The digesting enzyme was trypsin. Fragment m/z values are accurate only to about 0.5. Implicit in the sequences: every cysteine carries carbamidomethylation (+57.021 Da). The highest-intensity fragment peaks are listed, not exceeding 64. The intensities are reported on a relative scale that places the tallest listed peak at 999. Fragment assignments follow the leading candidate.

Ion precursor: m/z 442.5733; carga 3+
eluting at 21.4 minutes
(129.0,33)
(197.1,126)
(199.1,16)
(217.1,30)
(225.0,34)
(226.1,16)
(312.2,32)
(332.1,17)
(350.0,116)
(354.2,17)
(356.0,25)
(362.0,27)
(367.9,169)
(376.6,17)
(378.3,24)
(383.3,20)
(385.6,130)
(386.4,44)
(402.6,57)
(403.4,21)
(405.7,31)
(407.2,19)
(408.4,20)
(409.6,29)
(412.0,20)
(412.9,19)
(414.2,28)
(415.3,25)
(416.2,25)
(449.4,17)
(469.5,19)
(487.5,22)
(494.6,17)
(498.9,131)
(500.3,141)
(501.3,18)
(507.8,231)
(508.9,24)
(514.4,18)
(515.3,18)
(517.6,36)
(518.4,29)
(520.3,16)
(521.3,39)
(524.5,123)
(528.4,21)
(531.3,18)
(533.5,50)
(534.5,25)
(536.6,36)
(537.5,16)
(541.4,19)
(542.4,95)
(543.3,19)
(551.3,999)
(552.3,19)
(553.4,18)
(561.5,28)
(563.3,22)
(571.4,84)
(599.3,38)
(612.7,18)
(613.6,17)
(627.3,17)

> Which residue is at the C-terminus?
Lysine, i.e. K.

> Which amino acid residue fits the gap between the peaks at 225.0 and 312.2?
gap=87.2; residue=serine (S); residue mass=87.0

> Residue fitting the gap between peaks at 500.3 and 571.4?
They sit 71.1 apart, and that matches alanine (A) (residue mass 71.0).

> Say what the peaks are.
mz,ion
551.3,y10^2+
507.8,y9^2+
367.9,y10^3+
500.3,y4
498.9,y9-H2O^2+
385.6,y7^2+
197.1,a2
350.0,y6^2+
542.4,y10-H2O^2+
571.4,y5
225.0,b2
312.2,b3
378.3,b7^2+
501.3,y4 isotope

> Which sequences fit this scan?
1. [-17.0265]-QISEDAKAPQKK (confident, 99%)

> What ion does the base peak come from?
m/z 551.3 = y10^2+; the last 10 residues (SEDAKAPQKK), charge 2+.

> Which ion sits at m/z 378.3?
The ion b7^2+ accounts for m/z 378.3: the first 7 residues (QISEDAK), charge 2+.

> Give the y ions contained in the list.
y4, y5, y6, y7, y9 and y10.

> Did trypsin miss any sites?
2 in total, after K7 and K11.